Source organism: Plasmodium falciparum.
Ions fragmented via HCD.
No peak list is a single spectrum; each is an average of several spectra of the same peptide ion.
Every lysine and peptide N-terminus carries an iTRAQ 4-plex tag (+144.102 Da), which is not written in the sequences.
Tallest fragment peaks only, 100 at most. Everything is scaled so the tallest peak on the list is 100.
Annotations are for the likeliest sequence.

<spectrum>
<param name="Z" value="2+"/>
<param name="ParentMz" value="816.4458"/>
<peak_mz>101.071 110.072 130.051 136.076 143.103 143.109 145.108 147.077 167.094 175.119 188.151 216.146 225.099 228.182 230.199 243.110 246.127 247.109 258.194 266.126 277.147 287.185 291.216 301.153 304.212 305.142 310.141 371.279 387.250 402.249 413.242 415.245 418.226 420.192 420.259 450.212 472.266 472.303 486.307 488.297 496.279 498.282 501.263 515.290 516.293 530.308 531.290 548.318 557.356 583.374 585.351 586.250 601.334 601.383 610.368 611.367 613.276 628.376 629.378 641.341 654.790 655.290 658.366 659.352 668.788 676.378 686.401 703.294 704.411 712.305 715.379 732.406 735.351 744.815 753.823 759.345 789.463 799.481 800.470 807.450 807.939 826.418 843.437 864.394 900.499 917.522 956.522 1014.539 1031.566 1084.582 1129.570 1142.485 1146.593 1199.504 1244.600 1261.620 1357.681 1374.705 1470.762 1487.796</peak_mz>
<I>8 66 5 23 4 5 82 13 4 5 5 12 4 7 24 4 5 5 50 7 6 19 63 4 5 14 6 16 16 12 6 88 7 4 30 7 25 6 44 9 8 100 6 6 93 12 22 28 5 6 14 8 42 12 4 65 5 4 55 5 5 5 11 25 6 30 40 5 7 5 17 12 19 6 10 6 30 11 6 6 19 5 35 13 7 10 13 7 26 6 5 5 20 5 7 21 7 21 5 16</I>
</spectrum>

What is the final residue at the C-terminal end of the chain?
It is lysine (K).

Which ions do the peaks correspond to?
immonium Q 101.071
whole tag 145.108
a1 230.199
internal NQ 243.110
b1 258.194
y1 291.216
b2 371.279
y2-H2O 402.249
y2 420.259
b3 486.307
y3-H2O 530.308
y3-NH3 531.290
y3 548.318
b4 601.334
y4-H2O 658.366
y4-NH3 659.352
y4 676.378
b5 715.379
y5 789.463
precursor-H2O^2+ 807.450
precursor-NH3^2+ 807.939
b6-NH3 826.418
b6 843.437
y6-NH3 900.499
y6 917.522
b7 956.522
y7-NH3 1014.539
y7 1031.566
b8 1084.582
y8-NH3 1129.570
y8 1146.593
y9-NH3 1244.600
y9 1261.620
y10-NH3 1357.681
y10 1374.705

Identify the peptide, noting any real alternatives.
IIDDNQLQQEK
Posterior probability: 0.99

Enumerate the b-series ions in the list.
b1, b2, b3, b4, b5, b6, b7 and b8.

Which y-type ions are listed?
y1, y2, y3, y4, y5, y6, y7, y8, y9 and y10.